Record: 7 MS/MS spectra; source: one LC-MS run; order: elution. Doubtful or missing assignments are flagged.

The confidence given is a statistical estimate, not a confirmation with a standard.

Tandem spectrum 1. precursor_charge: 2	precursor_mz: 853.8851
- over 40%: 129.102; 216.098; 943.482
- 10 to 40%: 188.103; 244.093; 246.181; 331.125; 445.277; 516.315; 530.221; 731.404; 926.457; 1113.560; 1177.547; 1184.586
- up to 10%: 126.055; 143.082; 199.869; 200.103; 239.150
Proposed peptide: NTDQASM[Oxidation]PDNTAAQKV
How sure: 0.99
Alternative assignments: -
Molecular formula: C67H111N21O29S; Calculated monoisotopic mass: 1705.7577 Da; Error: -1.2 ppm; Observed mass: 1705.756 Da
Peak assignments: 143.082 (int. AA), 188.103 (a2), 200.103 (int. QA), 216.098 (b2), 244.093 (int. DQ), 246.181 (y2), 331.125 (b3), 445.277 (y4), 516.315 (y5), 530.221 (b5), 731.404 (y7), 926.457 (y9-NH3), 943.482 (y9), 1177.547 (y11), 1184.586 (y12-CH4SO)

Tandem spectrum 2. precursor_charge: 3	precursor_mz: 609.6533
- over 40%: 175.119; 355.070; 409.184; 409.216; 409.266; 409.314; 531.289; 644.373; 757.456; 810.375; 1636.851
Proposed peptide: PQQNLNDLM[Oxidation]LLQLDR
How sure: 0.90
Alternative assignments: -
Molecular formula: C77H131N23O26S; Calculated monoisotopic mass: 1825.9356 Da; Error: +1.3 ppm; Source protein: Azurocidin (AZU1, P20160); Observed mass: 1825.938 Da
Peak assignments: 175.119 (y1), 531.289 (y4), 644.373 (y5), 757.456 (y6), 810.375 (b7)

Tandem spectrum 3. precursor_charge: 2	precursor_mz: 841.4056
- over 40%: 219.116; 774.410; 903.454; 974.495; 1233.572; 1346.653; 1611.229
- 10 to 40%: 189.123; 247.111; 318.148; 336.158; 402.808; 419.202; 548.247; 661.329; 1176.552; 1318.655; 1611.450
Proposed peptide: RFDEILEASDGIM[Oxidation]VA
How sure: 0.99
Alternative assignments: -
Molecular formula: C72H116N18O26S; Calculated monoisotopic mass: 1680.8029 Da; Error: -3.7 ppm; Source protein: Pyruvate kinase PKM (PKM, P14618); Observed mass: 1680.797 Da
Peak assignments: 189.123 (y2), 219.116 (int. M[Oxidation]V-CO), 247.111 (int. M[Oxidation]V), 318.148 (y3-H2O), 336.158 (y3), 419.202 (b3), 548.247 (b4), 661.329 (b5), 774.410 (b6), 903.454 (b7), 974.495 (b8), 1176.552 (b10), 1233.572 (b11), 1318.655 (a12), 1346.653 (b12)

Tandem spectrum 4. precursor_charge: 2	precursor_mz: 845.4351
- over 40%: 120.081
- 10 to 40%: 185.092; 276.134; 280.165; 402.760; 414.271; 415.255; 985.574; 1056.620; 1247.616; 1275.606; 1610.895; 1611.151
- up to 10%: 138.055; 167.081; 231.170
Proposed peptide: AGFAGDDAPRAVFPSIV
How sure: 0.90
Alternative assignments: -
Molecular formula: C77H116N20O23; Calculated monoisotopic mass: 1688.8522 Da; Error: +2.0 ppm; Observed mass: 1688.856 Da
Peak assignments: 120.081 (Imm-F), 167.081 (int. PS-H2O), 185.092 (int. PS), 231.170 (y2), 276.134 (b3), 415.255 (y4), 985.574 (y9), 1056.620 (y10), 1247.616 (a13), 1275.606 (b13)

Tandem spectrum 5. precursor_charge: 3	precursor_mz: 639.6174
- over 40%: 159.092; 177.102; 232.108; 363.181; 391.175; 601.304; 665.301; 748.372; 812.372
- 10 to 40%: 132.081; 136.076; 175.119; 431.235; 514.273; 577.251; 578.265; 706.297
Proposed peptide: [Carbamidomethyl]-FWWENEGVFSM[Oxidation]QQR
How sure: 0.75
Alternative assignments: another sequence or form 0.25
Observed mass: 1915.830 Da
Peak assignments: 159.092 (Imm-W), 175.119 (y1), 177.102 (a1), 363.181 (a2), 391.175 (b2), 431.235 (y3), 514.273 (y4-CH4SO), 577.251 (b3), 578.265 (y4), 601.304 (y5-CH4SO), 665.301 (y5), 706.297 (b4), 748.372 (y6-CH4SO), 812.372 (y6)

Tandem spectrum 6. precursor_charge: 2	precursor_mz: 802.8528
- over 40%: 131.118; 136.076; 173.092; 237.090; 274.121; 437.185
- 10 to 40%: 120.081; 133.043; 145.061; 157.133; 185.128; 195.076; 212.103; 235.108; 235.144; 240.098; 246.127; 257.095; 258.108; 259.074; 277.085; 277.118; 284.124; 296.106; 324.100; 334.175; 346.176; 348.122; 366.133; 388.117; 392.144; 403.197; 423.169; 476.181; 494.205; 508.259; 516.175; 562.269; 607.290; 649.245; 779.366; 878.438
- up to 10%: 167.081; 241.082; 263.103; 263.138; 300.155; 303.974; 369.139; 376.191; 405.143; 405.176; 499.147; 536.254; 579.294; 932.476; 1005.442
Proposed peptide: LC[Carbamidomethyl]YVALDFEQEM[Oxidation]A
How sure: 0.99
Alternative assignments: -
Molecular formula: C70H105N15O24S2; Calculated monoisotopic mass: 1603.6898 Da; Error: +0.8 ppm; Observed mass: 1603.691 Da
Peak assignments: 120.081 (Imm-F), 133.043 (Imm-C(cam)), 136.076 (Imm-Y), 173.092 (y2-CH4SO), 237.090 (y2), 246.127 (a2), 274.121 (b2), 300.155 (int. ALD), 334.175 (int. YVA), 348.122 (y3-H2O), 366.133 (y3), 392.144 (int. DFE), 405.143 (int. QEM[Oxidation]), 405.176 (int. FEQ), 423.169 (int. C[Carbamidomethyl]YV), 437.185 (b3), 476.181 (y4-H2O), 494.205 (int. C[Carbamidomethyl]YVA), 508.259 (a4), 536.254 (b4), 579.294 (a5), 607.290 (b5)

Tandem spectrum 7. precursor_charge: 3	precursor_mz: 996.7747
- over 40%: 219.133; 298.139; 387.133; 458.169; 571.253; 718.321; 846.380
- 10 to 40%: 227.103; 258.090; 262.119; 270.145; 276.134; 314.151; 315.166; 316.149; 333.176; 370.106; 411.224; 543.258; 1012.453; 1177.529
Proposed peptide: C[Carbamidomethyl]PEALFQPSFLGM[Oxidation]ESC[Carbamidomethyl]GIHETTFNSI
How sure: 0.90
Alternative assignments: -
Molecular formula: C130H194N32O43S3; Calculated monoisotopic mass: 2987.3140 Da; Error: -3.9 ppm; Observed mass: 2987.302 Da
Peak assignments: 219.133 (y2), 227.103 (int. PE), 258.090 (b2), 262.119 (int. FN), 276.134 (int. FQ), 298.139 (int. PEA), 315.166 (y3-H2O), 316.149 (y3-NH3), 333.176 (y3), 387.133 (b3), 411.224 (int. PEAL), 458.169 (b4), 543.258 (a5), 571.253 (b5), 718.321 (b6), 846.380 (b7), 1012.453 (b9-H2O), 1177.529 (b10)

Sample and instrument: The analysed material came from Homo sapiens. Sample conditions: material: neutrophil extracellular trap proteins (nuclease-released); treatment: PMA (phorbol 12-myristate 13-acetate); dose: 50 nM; time: 4 h stimulation; medium: RPMI 1640 with 2% human AB serum. Proteolysis: trypsin. Which instrument? Q Exactive.